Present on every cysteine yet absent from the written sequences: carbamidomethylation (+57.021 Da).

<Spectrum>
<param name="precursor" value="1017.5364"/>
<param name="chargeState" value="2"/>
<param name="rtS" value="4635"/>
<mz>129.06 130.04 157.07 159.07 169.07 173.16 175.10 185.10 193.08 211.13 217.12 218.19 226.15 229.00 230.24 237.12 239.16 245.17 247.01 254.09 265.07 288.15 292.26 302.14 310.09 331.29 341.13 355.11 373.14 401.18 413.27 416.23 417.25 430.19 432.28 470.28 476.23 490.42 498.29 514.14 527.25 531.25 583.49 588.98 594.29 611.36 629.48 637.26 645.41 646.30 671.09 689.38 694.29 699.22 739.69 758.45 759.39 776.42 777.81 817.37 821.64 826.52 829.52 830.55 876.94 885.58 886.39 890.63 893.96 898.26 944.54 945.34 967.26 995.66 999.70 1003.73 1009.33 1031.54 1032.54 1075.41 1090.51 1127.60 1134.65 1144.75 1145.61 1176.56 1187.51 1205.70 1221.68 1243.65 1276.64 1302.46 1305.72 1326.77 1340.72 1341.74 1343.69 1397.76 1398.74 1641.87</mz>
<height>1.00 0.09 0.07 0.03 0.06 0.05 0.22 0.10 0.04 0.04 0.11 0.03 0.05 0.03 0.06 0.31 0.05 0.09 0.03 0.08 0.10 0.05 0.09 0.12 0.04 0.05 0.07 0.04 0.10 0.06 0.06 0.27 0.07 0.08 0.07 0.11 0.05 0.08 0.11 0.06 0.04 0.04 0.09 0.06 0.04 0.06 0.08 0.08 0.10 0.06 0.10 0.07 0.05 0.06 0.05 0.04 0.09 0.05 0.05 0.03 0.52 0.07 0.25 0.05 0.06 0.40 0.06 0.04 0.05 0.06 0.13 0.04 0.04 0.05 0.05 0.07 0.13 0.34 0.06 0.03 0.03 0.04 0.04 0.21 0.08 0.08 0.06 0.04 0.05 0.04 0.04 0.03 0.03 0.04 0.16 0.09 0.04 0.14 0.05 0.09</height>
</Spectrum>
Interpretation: TYKPFGPVLSDAINDQLR
Confidence: 99%
Calculated monoisotopic mass: 2033.0582 Da
Precursor mass error: +0.0 ppm
Matched intensity: 49%
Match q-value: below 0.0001
Protein: Fatty acid synthase (MSMEI_4637, I7GCU8)
Protein's organism: Mycolicibacterium smegmatis
Assigned peaks: 157.07 is y1-18, 175.10 is y1, 237.12 is a2, 265.07 is b2, 288.15 is y2, 416.23 is y3, 417.25 is y3 isotope, 490.42 is b4, 531.25 is y4, 637.26 is b5, 645.41 is y5, 671.09 is y12^2+, 694.29 is b6, 758.45 is y6, 821.64 is y15^2+, 829.52 is y7, 830.55 is y7 isotope, 885.58 is y16^2+, 890.63 is b8, 944.54 is y8, 945.34 is y8 isotope, 1003.73 is b9, 1009.33 is prec-17^2+, 1031.54 is y9, 1032.54 is y9 isotope, 1090.51 is b10, 1127.60 is y10-17, 1144.75 is y10, 1145.61 is y10 isotope, 1205.70 is b11, 1243.65 is y11, 1276.64 is b12, 1340.72 is y12, 1341.74 is y12 isotope, 1397.76 is y13, 1398.74 is y13 isotope, 1641.87 is y15

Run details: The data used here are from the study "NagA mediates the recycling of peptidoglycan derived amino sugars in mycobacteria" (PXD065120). The specimen is from Mycolicibacterium smegmatis. Sample details: material: whole cells; medium: Middlebrook 7H9; time: mid-exponential phase (OD600 0.8); genotype: nagA deletion mutant. Peptides were produced with trypsin as the protease. Acquisition instrument: Orbitrap Fusion. Fragment masses are of low resolution, good to about 0.5 m/z.